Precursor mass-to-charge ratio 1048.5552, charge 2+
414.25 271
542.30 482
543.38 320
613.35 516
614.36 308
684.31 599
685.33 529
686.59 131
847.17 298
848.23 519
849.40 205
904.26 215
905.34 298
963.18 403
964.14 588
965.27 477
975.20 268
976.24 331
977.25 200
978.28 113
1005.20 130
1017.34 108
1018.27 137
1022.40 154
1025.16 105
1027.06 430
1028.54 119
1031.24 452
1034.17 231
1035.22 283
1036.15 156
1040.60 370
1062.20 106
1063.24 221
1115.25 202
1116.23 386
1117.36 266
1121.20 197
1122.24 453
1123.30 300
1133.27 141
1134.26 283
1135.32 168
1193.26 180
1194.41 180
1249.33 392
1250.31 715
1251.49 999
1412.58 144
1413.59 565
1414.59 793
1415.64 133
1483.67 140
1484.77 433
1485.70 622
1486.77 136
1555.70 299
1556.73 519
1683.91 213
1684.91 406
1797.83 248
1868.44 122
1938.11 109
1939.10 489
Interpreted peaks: 963.18: y9 | 1249.33: y13 | 1412.58: y14 | 1483.67: y15 | 414.25: b2 | 542.30: b3 | 613.35: b4 | 684.31: b5 | 847.17: b6 | 904.26: b7 | 975.20: b8 | 1133.27: b10 | 1017.34: y10-NH3
Likeliest peptide: (tmt)-ALQAAYGASAPSMTSATLR
Confidence: 0.99
Error: +1.1 ppm
Intensity explained: 20%
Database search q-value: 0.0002
Organism: Homo sapiens
Measured neutral mass: 2095.096 Da
Residues the ladder does not order: A1-L2, S9-A10, P11-R19

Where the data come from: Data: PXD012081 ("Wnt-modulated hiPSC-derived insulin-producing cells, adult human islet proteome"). Derived from Homo sapiens. Sample details: run type: fraction series; material: hiPSC-derived pancreatic endocrine cells and adult pancreatic islets (mixed in TMT pool); extract: basic pH reversed-phase peptide fraction. The digest was prepared with trypsin. Mass spectrometer: Orbitrap Fusion. Fragmentation method: CID. Fragments were measured at unit resolution, so match them within 0.5 m/z.